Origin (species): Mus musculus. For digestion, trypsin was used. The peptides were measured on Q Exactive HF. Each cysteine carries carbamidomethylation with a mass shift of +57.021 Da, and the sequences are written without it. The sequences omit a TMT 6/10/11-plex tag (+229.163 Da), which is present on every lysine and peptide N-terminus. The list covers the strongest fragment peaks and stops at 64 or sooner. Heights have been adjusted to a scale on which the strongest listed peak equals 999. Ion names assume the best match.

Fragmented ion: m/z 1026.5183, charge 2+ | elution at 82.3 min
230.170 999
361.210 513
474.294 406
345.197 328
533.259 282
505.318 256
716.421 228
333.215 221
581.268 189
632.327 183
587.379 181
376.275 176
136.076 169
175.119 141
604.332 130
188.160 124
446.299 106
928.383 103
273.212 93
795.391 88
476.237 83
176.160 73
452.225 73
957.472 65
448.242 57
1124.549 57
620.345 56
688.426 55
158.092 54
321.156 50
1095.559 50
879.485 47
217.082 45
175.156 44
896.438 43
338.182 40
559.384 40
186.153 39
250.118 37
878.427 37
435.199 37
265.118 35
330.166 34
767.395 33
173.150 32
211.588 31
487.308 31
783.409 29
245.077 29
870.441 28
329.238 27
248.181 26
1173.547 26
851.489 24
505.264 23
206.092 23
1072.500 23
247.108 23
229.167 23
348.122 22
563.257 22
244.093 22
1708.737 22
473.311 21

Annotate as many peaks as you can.
230.170 = cleaved tag, 361.210 = b1, 474.294 = b2, 505.318 = y2, 716.421 = b4, 333.215 = a1, 587.379 = b3, 376.275 = y1, 136.076 = imm Y, 446.299 = a2, 957.472 = y6, 620.345 = y3, 688.426 = a4, 1095.559 = b7, 879.485 = b5, 217.082 = int. TD, 559.384 = a3, 265.118 = int. YT, 487.308 = y2-18, 783.409 = y4, 245.077 = int. DE, 870.441 = y5, 1173.547 = y8, 851.489 = a5, 1072.500 = y7, 247.108 = int. YT-18

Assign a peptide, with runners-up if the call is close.
MLLEYTDSSYDEK
P(correct): 99%
Further peaks fit a co-eluting peptide: DMGVYTLDMTDENYR [z=2] - 175.119 = y1, 338.182 = y2, 452.225 = y3, 476.237 = b2, 533.259 = b3, 581.268 = y4, 632.327 = b4, 795.391 = b5, 896.438 = b6, 928.383 = y7, 1124.549 = b8